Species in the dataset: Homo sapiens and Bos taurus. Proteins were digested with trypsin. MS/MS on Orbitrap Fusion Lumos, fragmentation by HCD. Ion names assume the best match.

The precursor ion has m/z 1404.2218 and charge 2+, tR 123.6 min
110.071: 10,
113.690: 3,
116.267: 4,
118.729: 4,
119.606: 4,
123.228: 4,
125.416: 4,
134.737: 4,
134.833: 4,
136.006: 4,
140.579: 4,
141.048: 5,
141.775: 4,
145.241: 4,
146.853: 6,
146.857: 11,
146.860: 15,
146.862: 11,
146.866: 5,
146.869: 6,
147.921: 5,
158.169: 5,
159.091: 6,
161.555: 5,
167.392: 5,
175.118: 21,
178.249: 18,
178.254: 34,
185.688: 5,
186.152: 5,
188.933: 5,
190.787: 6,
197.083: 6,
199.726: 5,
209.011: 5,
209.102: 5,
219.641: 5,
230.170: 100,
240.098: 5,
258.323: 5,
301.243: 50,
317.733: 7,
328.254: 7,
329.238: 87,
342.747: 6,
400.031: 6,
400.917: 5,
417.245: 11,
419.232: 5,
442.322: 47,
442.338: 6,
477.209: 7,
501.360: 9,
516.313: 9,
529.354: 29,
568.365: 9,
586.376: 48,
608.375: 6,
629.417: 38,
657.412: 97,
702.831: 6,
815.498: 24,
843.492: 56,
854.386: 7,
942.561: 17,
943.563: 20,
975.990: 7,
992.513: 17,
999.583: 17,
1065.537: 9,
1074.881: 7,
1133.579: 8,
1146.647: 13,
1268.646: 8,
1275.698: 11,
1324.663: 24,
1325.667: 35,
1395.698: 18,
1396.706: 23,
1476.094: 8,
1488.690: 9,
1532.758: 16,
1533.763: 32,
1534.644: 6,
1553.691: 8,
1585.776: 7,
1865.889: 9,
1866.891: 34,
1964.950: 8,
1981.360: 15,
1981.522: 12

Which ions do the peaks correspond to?
175.118 y1+ +R | 417.245 y3+ +LE | 516.313 y4+ +V | 992.513 y8+ | 1324.663 y11+ +GFQ | 1395.698 y12+ +A | 1532.758 y13+ +H | 1865.889 y16+ +GFE | 1964.950 y17+ +V | 329.238 b1+ +[+229.1629]-V | 442.322 b2+ +L | 529.354 b3+ +S | 586.376 b4+ +G | 657.412 b5+ +A | 843.492 b6+ +W | 942.561 b7+ +V | 999.583 b8+ +G | 1146.647 b9+ +F | 1275.698 b10+ +E | 568.365 b4-H2O+ | 301.243 a1+ | 501.360 a3+ | 629.417 a5+ | 815.498 a6+ | 209.102 int(HA) | 477.209 int(GQQY) | 110.071 imm. H | 159.091 imm. W | 230.170 cleaved tag | 943.563 b7+ 13C | 1325.667 y11+ 13C | 1396.706 y12+ 13C

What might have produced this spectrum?
[+229.1629]-VLSGAWVGFEHAGFQGQQYVLER, 99%

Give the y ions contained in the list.
y1, y3, y4, y8, y11, y12, y13, y16 and y17.

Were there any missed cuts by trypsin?
There are none.

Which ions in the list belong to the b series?
b1, b2, b3, b4, b5, b6, b7, b8, b9 and b10.

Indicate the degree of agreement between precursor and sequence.
m/z calculated: 1404.2270. Resulting error: -3.7 ppm.